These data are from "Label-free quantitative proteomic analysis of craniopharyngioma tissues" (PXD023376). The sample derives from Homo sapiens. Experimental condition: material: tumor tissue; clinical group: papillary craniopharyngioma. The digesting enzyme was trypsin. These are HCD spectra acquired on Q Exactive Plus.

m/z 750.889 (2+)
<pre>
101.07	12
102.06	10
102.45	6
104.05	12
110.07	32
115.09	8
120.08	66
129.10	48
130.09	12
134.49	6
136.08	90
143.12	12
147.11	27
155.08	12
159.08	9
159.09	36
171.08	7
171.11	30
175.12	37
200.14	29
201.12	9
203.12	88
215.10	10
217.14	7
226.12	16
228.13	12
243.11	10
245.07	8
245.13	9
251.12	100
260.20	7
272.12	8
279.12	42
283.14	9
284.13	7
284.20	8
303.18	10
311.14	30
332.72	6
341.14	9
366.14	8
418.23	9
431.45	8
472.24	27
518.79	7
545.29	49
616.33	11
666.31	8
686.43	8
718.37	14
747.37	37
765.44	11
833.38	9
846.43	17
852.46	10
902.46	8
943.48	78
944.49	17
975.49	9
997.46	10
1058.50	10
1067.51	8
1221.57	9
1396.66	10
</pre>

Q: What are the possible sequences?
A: VALNQEVMAPEATK
How sure: almost certain, 99%
Alternatives: none

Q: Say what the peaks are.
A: {"Q immonium": 101.07, "E immonium": 102.06, "M immonium": 104.05, "y(1)-H2O": 129.10, "y(1)-NH3": 130.09, "a(2)": 143.12, "y(1)": 147.11, "b(2)": 171.11, "b(3)": 284.20, "y(5)": 545.29, "y(6)": 616.33, "y(7)": 747.37, "y(8)": 846.43, "y(9)": 975.49}